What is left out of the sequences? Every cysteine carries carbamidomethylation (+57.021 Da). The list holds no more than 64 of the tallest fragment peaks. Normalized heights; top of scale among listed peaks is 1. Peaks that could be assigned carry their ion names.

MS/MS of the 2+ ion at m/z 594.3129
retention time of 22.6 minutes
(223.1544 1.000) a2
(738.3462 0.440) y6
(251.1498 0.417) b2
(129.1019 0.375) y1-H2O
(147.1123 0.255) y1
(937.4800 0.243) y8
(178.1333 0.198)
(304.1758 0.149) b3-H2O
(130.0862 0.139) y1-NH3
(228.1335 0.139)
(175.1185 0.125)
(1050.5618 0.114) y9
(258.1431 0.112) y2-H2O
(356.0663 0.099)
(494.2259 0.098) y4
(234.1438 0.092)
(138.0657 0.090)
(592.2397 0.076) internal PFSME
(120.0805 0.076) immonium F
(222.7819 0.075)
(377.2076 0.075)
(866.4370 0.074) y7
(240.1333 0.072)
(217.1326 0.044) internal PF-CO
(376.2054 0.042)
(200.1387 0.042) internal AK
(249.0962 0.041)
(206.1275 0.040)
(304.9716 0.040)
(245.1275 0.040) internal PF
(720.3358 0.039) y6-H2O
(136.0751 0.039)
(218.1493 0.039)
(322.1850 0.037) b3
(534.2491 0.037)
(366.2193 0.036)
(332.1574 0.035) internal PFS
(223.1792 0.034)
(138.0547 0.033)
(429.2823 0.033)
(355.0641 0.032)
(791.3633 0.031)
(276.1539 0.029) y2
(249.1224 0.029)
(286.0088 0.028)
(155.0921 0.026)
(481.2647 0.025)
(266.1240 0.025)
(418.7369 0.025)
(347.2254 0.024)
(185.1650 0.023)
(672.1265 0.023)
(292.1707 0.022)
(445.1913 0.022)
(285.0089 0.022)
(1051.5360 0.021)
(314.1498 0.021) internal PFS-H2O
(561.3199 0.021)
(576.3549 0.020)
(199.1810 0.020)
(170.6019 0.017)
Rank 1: HIAKPFSMEK - 99%
Mods: none | Formula: C54H86N14O14S | Monoisotopic mass: 1186.6169 Da | Mass error: -4.7 ppm | Share of listed intensity explained: 68% | Residues whose order the peaks leave open: P5-F6, S7-M8

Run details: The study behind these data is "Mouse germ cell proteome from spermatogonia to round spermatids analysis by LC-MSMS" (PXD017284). Material from Mus musculus was analysed. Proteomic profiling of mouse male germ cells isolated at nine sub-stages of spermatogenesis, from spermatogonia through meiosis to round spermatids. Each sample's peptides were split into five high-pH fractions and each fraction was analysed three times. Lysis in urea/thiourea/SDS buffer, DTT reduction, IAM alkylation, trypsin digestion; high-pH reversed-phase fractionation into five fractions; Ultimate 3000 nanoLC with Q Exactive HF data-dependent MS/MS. Conditions of this sample: material: male germ cells; fraction: fraction 4. The digest was prepared with trypsin. Which instrument and fragmentation? Q Exactive HF and HCD.